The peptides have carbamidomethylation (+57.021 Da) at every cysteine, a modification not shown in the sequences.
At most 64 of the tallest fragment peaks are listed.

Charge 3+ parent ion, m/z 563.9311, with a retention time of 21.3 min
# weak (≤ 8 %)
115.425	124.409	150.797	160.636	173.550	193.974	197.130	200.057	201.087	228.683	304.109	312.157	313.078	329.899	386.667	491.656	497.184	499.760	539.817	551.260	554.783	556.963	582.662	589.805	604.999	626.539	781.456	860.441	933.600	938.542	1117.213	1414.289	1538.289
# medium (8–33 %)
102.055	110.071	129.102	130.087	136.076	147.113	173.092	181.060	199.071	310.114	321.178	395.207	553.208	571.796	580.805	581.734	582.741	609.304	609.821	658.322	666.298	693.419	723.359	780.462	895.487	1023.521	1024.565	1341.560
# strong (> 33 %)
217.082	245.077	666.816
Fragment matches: 102.055 immonium E; 110.071 immonium H; 129.102 y1-H2O; 130.087 y1-NH3; 136.076 immonium Y; 147.113 y1; 217.082 a2; 245.077 b2; 310.114 DGH internal; 609.304 y10++; 666.816 y11++; 723.359 y12++; 1023.521 y8
Hits:
1) DEIDGHQDSYQRVK	90%
Modifications: none; Formula: C70H108N22O27; Monoisotopic mass: 1688.7754 Da; Mass error: -2.3 ppm; Explained intensity: 51%; Protein match: Spectrin beta chain, erythrocytic (SPTB, P11277); Residues: 1108-1121; Precursor neutral mass: 1688.771 Da; Stretches of unproven order: D1-E2, G5-H6, Q7-V13

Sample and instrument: Sample origin: Homo sapiens. Enzyme: trypsin. Fragmentation = HCD.